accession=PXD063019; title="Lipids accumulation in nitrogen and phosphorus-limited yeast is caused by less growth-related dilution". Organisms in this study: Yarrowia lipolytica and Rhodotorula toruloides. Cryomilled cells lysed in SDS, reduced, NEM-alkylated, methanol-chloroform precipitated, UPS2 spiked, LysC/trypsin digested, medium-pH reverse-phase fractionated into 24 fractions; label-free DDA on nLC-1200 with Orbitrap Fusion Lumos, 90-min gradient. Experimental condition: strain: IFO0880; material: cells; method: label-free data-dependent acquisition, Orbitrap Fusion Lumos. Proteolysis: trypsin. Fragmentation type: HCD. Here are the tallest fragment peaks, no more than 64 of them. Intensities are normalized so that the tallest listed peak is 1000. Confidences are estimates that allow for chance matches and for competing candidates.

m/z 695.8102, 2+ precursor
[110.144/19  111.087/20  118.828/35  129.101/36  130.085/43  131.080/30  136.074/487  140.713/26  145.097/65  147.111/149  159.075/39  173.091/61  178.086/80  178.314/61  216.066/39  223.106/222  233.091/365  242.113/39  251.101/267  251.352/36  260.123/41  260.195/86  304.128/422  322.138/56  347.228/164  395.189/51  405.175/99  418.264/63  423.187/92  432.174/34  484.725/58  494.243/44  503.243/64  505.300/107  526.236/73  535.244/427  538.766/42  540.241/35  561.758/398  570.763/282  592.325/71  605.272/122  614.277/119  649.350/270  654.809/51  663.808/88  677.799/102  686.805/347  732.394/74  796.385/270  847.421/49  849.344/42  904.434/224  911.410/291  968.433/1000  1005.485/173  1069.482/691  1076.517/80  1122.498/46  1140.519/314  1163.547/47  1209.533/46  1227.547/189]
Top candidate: YSATGDM[Oxidation]GSSASLK
ID confidence: 99%
PTMs: oxidation on M7
Chemical formula: C56H91N15O24S
Precursor mass error: -1.7 ppm
Share of listed intensity explained: 92%
Residues the ladder does not order: none
Matched peaks: y1 (147.11) | y2 (260.20) | y3 (347.23) | y4 (418.26) | y5 (505.30) | y6 (592.33) | y7 (649.35) | y8 (796.39) | y9 (911.41) | y10 (968.43) | y10++ (484.73) | y11 (1069.48) | y11++ (535.24) | y12 (1140.52) | y12++ (570.76) | y13 (1227.55) | y13++ (614.28) | b2 (251.10) | b3 (322.14) | b4 (423.19) | y1-H2O (129.10) | y1-NH3 (130.09) | y10-CH4SO (904.43) | y11-CH4SO (1005.49) | y11-CH4SO++ (503.24) | y11-H2O++ (526.24) | y12-CH4SO (1076.52) | y12-H2O (1122.50) | y12-CH4SO++ (538.77) | y12-H2O++ (561.76) | y13-CH4SO (1163.55) | y13-H2O (1209.53) | y13-H2O++ (605.27) | b2-H2O (233.09) | b3-H2O (304.13) | b4-H2O (405.18) | a2 (223.11) | a4 (395.19) | p-CH4SO++ (663.81) | p-H2O++ (686.81) | int(SA-CO) (131.08) | int(AT-CO) (145.10) | int(SA) (159.08) | int(AT) (173.09) | int(SAT-H2O) (242.11) | int(SAT) (260.12) | imm. Y (136.07)